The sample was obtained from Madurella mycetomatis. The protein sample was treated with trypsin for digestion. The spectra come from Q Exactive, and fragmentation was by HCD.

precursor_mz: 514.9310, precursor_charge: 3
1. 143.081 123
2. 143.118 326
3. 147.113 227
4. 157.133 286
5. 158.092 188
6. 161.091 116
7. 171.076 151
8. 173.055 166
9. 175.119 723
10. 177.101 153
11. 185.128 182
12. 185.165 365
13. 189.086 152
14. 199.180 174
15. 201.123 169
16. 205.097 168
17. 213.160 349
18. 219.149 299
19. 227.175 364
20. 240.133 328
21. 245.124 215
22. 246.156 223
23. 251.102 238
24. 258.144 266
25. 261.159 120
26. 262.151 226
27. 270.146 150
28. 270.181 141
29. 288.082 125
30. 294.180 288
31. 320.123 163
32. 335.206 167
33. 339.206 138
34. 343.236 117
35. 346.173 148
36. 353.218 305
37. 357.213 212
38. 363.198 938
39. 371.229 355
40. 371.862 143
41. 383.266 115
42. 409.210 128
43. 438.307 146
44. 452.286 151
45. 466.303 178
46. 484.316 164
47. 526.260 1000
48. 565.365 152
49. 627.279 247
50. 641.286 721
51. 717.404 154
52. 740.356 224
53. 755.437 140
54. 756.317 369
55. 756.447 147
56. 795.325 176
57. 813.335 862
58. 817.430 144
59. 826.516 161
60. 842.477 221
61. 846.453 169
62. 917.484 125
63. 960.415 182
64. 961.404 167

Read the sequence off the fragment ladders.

Precursor (3+) at m/z 514.9310: neutral mass 1541.771 Da.

The y-ion series, read from the C-terminus, with a start of 19.018 (water plus a proton):
y1 175.119: +156.101 = R
y2 262.151: +87.032 = S
y3 363.198: +101.047 = T
y4 526.260: +163.062 = Y
y5 641.286: +115.026 = D
y6 756.317: +115.031 = D
y7 813.335: +57.018 = G
y8 960.415: +147.080 = F
The gap from the last y ion to the whole peptide (MH+) is 582.36, which corresponds to a gap, left open

b-ion ladder, read starting at the N-terminus, from a single proton (1.007):
b2 258.144: +257.137 = a gap consistent with E + K, or R + T
b3 371.229: +113.085 = L/I
b4 484.316: +113.087 = L/I

The complement of y 960.415 lies 99.05 from b 484.316: V

So far the sequence reads [gap 257.137]LLVFGDDYTSR, with masses in place of the unread parts. Read L as L or I.

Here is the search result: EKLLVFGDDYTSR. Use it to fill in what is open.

EK accounts for the 257.137 gap (calc. 257.138).
Peptide mass: 1541.773 Da (calculated).

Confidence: confident
Peak identities:
ion	m/z
y1-17	158.092
internal-TS-28	161.091
internal-TS-18	171.076
internal-GD	173.055
y1	175.119
internal-FG-28	177.101
internal-LV-28	185.165
internal-TS	189.086
internal-LL-28	199.180
internal-FG	205.097
internal-LV	213.160
internal-LL	227.175
b2-18	240.133
y2-17	245.124
b2	258.144
y2	262.151
internal-GDD	288.082
internal-FGD	320.123
a3	343.236
y3-17	346.173
b3-18	353.218
b6-17(2+)	357.213
y3	363.198
b3	371.229
b4-18	466.303
b4	484.316
y4	526.260
b5-18	565.365
y5	641.286
y6	756.317
y7-18	795.325
y7	813.335
y8	960.415